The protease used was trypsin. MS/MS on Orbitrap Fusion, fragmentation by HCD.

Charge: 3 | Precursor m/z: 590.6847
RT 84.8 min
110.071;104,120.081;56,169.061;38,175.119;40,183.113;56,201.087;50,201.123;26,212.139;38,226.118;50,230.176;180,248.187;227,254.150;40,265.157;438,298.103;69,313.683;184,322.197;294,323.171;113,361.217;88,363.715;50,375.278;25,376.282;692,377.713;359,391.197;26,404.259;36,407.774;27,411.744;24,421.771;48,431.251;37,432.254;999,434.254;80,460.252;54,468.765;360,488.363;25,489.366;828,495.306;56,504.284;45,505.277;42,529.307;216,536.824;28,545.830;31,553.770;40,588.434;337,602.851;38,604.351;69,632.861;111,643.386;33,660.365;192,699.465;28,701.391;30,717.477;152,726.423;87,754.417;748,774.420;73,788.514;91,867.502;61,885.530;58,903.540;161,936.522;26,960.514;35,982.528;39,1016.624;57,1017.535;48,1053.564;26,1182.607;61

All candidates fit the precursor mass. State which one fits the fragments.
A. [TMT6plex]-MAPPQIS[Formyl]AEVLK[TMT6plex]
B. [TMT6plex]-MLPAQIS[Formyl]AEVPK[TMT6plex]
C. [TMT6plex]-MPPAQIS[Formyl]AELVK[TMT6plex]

A, which is [TMT6plex]-MAPPQIS[Formyl]AEVLK[TMT6plex].

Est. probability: 90%
Explained peaks: 201.087 = int. AE, 226.118 = int. PQ, 323.171 = int. PPQ, 361.217 = b1, 376.282 = y1, 404.259 = a2, 432.254 = b2, 489.366 = y2, 529.307 = b3, 588.434 = y3, 699.465 = y4-18, 717.477 = y4, 726.423 = a5, 754.417 = b5, 788.514 = y5, 867.502 = b6, 885.530 = y6-18, 903.540 = y6, 982.528 = b7, 1016.624 = y7, 1053.564 = b8, 1182.607 = b9